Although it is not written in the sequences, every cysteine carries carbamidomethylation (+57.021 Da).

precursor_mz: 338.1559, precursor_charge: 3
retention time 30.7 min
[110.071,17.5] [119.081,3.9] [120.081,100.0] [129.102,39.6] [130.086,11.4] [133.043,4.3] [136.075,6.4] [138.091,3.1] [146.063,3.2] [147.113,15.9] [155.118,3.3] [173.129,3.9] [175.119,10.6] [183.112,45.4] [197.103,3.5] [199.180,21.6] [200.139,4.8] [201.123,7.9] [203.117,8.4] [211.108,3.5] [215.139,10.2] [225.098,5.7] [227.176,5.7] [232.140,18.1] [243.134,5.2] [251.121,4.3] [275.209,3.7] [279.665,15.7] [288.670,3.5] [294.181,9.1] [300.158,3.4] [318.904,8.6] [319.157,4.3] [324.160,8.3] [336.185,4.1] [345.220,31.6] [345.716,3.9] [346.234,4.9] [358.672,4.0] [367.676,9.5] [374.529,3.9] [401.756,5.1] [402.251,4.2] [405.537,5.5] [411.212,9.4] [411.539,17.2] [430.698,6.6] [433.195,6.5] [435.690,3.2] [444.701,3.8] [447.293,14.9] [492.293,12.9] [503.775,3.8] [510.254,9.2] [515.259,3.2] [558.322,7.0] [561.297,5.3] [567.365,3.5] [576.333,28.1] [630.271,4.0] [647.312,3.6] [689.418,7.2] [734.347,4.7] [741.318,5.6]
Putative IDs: {"FMSHSEFK": "very high, 99%"}
Elemental formula: C46H65N11O13S
Monoisotopic mass: 1011.4484 Da
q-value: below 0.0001
Order not shown by the fragments: S5-E6
Labelled peaks:
110.071,imm. H
120.081,imm. F
129.102,y_1-H2O
130.086,y_1-NH3
147.113,y_1
251.121,a_2
294.181,y_2
324.160,y_5^2+
358.672,y_6-H2O^2+
367.676,y_6^2+
433.195,y_7^2+
510.254,y_4
647.312,y_5
734.347,y_6

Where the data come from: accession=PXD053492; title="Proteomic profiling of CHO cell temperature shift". The sample was obtained from Cricetulus griseus. The digesting enzyme was trypsin. Fragmentation: HCD; instrument: Orbitrap Eclipse.